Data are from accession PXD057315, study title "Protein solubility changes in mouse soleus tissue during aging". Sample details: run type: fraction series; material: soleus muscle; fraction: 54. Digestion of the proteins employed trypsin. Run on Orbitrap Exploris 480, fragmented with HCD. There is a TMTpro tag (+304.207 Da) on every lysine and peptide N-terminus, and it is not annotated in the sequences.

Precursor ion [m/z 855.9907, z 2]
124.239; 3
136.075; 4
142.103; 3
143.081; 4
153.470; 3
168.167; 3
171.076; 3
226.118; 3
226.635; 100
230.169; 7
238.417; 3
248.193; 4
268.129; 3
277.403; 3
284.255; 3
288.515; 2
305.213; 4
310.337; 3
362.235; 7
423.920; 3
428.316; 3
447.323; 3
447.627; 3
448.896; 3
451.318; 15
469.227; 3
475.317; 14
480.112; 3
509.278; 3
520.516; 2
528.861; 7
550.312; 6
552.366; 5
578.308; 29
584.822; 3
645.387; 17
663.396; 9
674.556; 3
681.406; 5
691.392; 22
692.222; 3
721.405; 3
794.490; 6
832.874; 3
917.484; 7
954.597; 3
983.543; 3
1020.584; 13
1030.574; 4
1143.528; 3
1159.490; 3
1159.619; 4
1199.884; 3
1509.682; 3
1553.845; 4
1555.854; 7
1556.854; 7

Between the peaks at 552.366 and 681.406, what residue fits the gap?
The distance between the peaks is 129.040, which fits the residue mass of glutamate (E), 129.043.

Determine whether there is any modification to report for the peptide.
No modification to report.

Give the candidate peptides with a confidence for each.
GSEIPELETK (prob. 99%)

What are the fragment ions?
578.308 (b3), 691.392 (b4), 451.318 (y1), 1020.584 (y6), 663.396 (y3-H2O), 362.235 (b1), 917.484 (b6), 550.312 (a3), 794.490 (y4), 681.406 (y3), 552.366 (y2), 305.213 (whole tag), 1030.574 (b7), 1159.619 (b8), 469.227 (int. EIPE)